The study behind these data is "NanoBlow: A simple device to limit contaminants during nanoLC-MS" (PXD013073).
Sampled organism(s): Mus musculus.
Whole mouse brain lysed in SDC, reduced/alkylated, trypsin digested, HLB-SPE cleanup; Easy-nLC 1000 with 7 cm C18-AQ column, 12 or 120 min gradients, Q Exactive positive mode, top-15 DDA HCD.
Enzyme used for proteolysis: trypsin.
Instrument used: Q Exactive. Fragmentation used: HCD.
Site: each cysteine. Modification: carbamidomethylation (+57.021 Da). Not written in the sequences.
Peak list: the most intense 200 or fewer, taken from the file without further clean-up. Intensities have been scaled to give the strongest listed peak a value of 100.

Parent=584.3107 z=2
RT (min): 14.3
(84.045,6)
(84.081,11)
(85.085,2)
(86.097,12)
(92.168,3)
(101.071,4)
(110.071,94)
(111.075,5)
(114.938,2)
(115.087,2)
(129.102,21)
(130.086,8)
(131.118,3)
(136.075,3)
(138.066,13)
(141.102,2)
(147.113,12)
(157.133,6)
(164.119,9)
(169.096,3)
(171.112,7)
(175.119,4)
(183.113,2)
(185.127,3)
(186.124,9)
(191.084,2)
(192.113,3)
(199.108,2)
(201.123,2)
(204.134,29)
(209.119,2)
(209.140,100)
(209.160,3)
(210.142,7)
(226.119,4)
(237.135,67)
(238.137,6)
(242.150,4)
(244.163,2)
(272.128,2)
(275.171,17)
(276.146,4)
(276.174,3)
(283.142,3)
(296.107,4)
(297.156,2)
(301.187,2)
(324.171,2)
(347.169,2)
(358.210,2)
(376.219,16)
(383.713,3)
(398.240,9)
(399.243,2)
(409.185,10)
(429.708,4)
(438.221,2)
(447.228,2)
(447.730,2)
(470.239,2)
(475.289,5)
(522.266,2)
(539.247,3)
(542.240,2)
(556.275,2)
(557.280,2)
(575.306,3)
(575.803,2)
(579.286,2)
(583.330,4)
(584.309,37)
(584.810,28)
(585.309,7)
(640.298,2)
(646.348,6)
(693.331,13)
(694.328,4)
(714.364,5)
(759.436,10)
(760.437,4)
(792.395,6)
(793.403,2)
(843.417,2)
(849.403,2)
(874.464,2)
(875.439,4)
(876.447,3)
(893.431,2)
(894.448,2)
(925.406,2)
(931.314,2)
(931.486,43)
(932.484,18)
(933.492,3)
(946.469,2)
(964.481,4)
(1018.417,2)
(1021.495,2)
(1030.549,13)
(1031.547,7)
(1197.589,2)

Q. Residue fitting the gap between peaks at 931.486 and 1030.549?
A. Difference 99.063, in line with valine (V) (residue mass 99.068).

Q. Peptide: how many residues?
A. 12 residues long.

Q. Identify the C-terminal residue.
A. K = lysine.

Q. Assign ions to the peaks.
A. 84.08 is imm(K-NH3); 85.09 is imm(K-NH3) isotope; 86.10 is imm(L/I); 110.07 is imm(H); 111.08 is imm(H) isotope; 129.10 is y1-H2O; 130.09 is y1-NH3; 147.11 is y1; 171.11 is internal-LG; 183.11 is internal-VT-H2O; 186.12 is y2-H2O; 201.12 is internal-VT; 204.13 is y2; 209.14 is a2; 210.14 is a2 isotope; 237.14 is b2; 238.14 is b2 isotope; 275.17 is y3; 276.15 is b3-H2O; 276.17 is y3 isotope; 347.17 is b7++; 358.21 is y4-H2O; 376.22 is y4; 409.19 is b4; 438.22 is b9-H2O++; 447.23 is b9++; 447.73 is b9++ isotope; 475.29 is y5; 522.27 is b5; 575.31 is parent-H2O++; 575.80 is parent-H2O++ isotope; 579.29 is b6; 584.31 is parent++; 584.81 is parent++ isotope; 585.31 is parent++ 2nd isotope; 646.35 is y7; 693.33 is b7; 694.33 is b7 isotope; 759.44 is y8; 760.44 is y8 isotope; 792.40 is b8; 793.40 is b8 isotope; 874.46 is y9; 875.44 is b9-H2O; 876.45 is b9-H2O isotope; 931.49 is y10; 932.48 is y10 isotope; 933.49 is y10 2nd isotope; 946.47 is b10-H2O; 964.48 is b10; 1021.50 is b11; 1030.55 is y11; 1031.55 is y11 isotope

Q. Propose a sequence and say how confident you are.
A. HVGDLGNVTAGK [99%]

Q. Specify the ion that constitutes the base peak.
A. At m/z 209.140 the ion is a2, which denotes the first 2 residues (HV), charge 1+, minus CO.